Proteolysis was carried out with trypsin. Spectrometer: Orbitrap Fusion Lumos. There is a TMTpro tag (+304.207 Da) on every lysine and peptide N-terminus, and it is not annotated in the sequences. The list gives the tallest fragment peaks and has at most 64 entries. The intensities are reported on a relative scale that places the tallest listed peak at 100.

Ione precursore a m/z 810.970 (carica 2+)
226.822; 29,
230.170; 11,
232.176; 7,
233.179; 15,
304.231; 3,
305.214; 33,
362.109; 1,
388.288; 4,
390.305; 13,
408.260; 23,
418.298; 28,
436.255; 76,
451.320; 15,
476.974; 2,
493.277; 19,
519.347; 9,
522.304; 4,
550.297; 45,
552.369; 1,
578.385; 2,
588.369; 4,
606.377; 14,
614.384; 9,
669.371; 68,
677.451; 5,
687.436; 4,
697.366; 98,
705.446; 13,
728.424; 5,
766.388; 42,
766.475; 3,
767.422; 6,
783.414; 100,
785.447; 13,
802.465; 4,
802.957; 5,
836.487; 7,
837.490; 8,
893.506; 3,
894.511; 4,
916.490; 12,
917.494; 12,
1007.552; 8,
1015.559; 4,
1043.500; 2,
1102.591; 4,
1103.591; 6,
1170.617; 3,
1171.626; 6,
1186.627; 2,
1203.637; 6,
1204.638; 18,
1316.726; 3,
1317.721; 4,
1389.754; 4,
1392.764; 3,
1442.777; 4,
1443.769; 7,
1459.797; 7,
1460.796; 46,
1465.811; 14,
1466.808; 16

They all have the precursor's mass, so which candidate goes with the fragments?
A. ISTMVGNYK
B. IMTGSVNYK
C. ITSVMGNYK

Pick C, ITSVMGNYK. Count the b and y ions that match: 12 for A, 8 for B and 16 for C.

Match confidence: 99%
Matched peaks: 305.214 -> tag ion, 390.305 -> a1, 418.298 -> b1, 451.320 -> y1, 519.347 -> b2, 578.385 -> a3, 588.369 -> b3-H2O, 606.377 -> b3, 614.384 -> y2, 677.451 -> a4, 687.436 -> b4-H2O, 705.446 -> b4, 728.424 -> y3, 785.447 -> y4, 836.487 -> b5, 893.506 -> b6, 916.490 -> y5, 917.494 -> y5 13C, 1007.552 -> b7, 1015.559 -> y6, 1102.591 -> y7, 1170.617 -> b8, 1203.637 -> y8